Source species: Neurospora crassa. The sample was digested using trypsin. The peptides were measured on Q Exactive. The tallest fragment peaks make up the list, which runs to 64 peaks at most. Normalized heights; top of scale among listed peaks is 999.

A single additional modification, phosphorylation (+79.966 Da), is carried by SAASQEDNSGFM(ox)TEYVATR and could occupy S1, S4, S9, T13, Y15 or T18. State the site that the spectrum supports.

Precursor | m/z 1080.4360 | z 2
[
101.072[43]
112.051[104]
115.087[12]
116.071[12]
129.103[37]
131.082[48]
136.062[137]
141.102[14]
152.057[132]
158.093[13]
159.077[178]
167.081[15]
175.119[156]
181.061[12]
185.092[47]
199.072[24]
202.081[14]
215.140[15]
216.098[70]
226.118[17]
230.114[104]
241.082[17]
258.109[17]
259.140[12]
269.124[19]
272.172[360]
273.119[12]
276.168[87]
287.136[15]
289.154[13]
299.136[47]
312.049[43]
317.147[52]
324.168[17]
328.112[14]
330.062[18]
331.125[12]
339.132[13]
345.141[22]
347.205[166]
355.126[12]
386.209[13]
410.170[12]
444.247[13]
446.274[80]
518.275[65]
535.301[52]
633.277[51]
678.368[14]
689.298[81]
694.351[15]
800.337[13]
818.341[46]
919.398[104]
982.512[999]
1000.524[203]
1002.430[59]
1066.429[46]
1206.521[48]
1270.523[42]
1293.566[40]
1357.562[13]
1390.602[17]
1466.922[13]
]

The evidence from y5 at 689.298 and y6 at 818.341 fits Y15 and not T13. A fit to y2 at 276.168, y3 at 347.205 and y4 at 446.274 is obtained with Y15 and not with T18. Localization to Y15 is in line with y5 at 689.298, y6 at 818.341 and y7 at 919.398; localization to S9 is not. The modified residue is Y15: SAASQEDNSGFM(ox)TEY(ph)VATR.

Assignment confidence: confident, 99%
Peak assignments: 101.072 is imm Q, 131.082 is a2, 158.093 is y1-NH3, 159.077 is b2, 175.119 is y1, 230.114 is b3, 259.140 is y2-NH3, 269.124 is internal-ASQ-H2O, 276.168 is y2, 287.136 is internal-ASQ, 289.154 is a4, 299.136 is b4-H2O, 317.147 is b4, 345.141 is internal-SQE, 347.205 is y3, 446.274 is y4, 689.298 is y5, 800.337 is y6-H2O, 818.341 is y6, 919.398 is y7, 1002.430 is y8-CH4SO, 1066.429 is y8, 1206.521 is y10-CH4SO, 1270.523 is y10, 1357.562 is y11